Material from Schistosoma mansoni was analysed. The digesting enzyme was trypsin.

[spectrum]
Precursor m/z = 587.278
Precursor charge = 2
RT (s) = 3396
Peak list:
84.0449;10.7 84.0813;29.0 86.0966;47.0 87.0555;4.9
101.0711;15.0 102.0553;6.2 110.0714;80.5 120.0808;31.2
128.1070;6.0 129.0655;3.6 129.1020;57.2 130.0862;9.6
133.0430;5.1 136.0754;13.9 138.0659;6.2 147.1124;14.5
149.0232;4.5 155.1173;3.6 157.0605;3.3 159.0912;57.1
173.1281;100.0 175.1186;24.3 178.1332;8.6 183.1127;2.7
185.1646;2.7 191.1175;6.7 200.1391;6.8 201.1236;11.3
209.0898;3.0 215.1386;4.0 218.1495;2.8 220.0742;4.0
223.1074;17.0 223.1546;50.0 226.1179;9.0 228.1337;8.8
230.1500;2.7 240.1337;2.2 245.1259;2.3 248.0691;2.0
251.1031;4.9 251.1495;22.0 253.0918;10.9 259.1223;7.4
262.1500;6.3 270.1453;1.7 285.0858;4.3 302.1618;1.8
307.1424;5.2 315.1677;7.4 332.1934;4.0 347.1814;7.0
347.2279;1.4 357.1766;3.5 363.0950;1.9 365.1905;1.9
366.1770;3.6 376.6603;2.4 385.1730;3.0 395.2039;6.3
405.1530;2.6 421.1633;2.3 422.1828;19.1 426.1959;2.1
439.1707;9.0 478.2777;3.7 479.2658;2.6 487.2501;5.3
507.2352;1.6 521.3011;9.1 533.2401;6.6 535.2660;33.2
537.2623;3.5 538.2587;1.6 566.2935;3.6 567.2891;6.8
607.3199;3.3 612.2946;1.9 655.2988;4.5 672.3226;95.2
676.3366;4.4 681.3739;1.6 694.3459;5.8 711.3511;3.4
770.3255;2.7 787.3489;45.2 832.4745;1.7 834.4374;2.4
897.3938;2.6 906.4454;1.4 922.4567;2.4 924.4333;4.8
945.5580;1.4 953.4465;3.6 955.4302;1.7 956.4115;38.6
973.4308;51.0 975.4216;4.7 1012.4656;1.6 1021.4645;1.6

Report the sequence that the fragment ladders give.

Precursor m/z 587.278 at 2+ works out to 1172.541 Da neutral mass.

y series, reading in from the C-terminus, initial value water plus a proton (19.018):
y1 175.1186: +156.1008 = R
y2 262.1500: +87.0314 = S
y3 422.1828: +160.0328 = C(+57.02)
y4 535.2660: +113.0832 = L/I
y5 672.3226: +137.0566 = H
y6 787.3489: +115.0263 = D
y7 973.4308: +186.0819 = W
From the final y ion to the whole peptide (MH+): 200.12 = a mass that would fit L/I + S, or T + V

Sequence with mass gaps: [200.12 Da]WDHLC[Carbamidomethyl]SR. Read L as L or I.

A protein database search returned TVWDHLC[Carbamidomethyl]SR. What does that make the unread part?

- TV: calculated 200.116, observed 200.12
The peptide's calculated mass is 1172.540 Da.

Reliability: 99%
Annotated peaks: 86.10: imm L/I, 110.07: imm H, 133.04: imm C(cam), 159.09: imm W, 173.13: a2, 175.12: y1, 183.11: b2-H2O, 201.12: b2, 220.07: internal-C[Carbamidomethyl]S-CO, 223.15: internal-HL-CO, 245.13: y2-NH3, 248.07: internal-C[Carbamidomethyl]S, 251.15: internal-HL, 253.09: internal-DH, 262.15: y2, 366.18: internal-DHL, 385.17: y6-H2O++, 405.15: y3-NH3, 422.18: y3, 439.17: internal-WDH, 535.27: y4, 655.30: y5-NH3, 672.32: y5, 770.33: y6-NH3, 787.35: y6, 955.43: y7-H2O, 956.41: y7-NH3, 973.43: y7